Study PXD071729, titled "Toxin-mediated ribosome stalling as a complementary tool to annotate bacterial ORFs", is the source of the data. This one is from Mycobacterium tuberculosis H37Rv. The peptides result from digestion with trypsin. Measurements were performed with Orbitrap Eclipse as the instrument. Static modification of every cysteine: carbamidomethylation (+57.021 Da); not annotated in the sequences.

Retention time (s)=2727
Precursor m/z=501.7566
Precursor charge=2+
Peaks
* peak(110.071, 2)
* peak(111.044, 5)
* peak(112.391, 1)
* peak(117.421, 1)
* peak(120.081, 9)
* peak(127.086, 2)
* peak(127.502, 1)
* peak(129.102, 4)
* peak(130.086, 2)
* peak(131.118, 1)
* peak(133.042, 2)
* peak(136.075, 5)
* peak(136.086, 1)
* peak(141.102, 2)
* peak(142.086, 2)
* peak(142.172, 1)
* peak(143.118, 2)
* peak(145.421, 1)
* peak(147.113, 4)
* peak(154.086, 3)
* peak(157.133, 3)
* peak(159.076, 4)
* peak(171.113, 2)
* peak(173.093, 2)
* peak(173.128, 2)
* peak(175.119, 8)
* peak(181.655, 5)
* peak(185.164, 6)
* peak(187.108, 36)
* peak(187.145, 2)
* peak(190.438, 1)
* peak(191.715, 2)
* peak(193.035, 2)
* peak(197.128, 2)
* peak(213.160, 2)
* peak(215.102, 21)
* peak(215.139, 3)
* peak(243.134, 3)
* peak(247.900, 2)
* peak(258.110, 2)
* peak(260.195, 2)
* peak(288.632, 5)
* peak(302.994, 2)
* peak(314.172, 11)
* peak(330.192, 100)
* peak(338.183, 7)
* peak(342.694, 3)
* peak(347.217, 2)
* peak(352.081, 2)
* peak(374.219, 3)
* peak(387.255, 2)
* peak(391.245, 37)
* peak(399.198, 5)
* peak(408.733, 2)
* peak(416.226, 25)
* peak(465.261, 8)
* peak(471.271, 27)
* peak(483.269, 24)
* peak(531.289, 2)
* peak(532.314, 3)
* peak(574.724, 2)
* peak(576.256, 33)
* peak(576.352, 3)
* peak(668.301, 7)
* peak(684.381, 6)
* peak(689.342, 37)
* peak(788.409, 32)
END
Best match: DVVLCPGSR [99%]
PTMs: only the fixed ones
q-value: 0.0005
Species: Mycobacterium tuberculosis
Explained peaks:
- 689.342: y6
- 187.108: a2
- 576.256: y5
- 788.409: y7
- 416.226: y4
- 215.102: b2
- 314.172: b3
- 175.119: y1
- 399.198: y4-NH3
- 288.632: y5 2+
- 133.042: C(cam) immonium